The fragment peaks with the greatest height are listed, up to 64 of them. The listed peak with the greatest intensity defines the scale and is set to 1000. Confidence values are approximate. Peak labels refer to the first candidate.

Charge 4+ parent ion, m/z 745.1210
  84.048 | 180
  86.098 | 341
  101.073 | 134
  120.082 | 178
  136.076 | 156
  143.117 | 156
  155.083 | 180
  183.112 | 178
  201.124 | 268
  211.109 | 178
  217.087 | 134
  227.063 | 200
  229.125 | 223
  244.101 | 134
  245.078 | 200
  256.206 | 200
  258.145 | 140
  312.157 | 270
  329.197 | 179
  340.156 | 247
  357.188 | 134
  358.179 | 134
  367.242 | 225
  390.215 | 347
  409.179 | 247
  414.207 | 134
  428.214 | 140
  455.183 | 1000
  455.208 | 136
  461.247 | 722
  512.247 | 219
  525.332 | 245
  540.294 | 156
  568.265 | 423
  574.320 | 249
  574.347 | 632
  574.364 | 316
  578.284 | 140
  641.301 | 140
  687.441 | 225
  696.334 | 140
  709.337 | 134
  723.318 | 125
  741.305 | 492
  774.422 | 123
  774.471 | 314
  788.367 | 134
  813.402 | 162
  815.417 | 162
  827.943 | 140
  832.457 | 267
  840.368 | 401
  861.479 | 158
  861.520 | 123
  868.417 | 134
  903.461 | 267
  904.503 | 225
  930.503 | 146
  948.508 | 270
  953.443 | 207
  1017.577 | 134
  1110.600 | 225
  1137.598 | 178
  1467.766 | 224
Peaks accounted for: L/I immonium at 86.098, Q immonium at 101.073, F immonium at 120.082, a2 at 183.112, b2 at 211.109, a3 at 312.157, b3 at 340.156, y3 at 390.215, int. DLQA at 428.214, b4 at 455.183, y4 at 461.247, b5 at 568.265, y5 at 574.320, b6 at 696.334, y8 at 861.479, b8 at 868.417, y9-H2O at 930.503, y9 at 948.508
Possible identities:
1) [Gln->pyro-Glu]-QVEDLQATFSSIHSFQDLSSSILAQSR, 90%
Modified residues: cyclisation to pyroglutamate on the N-terminus
Chemical formula: C129H201N35O46
Calculated monoisotopic mass: 2976.4465 Da
Mass error: +2.8 ppm
Matched intensity: 36%
Backbone bonds with an ion: 11 of 26
Source protein: Perilipin-3 (PLIN3, O60664)
Protein positions: 365-391
Measured neutral mass: 2976.455 Da

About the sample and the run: Biological source: Homo sapiens. Enzymatic digestion was performed using trypsin. Tandem mass spectra were obtained on TripleTOF 5600.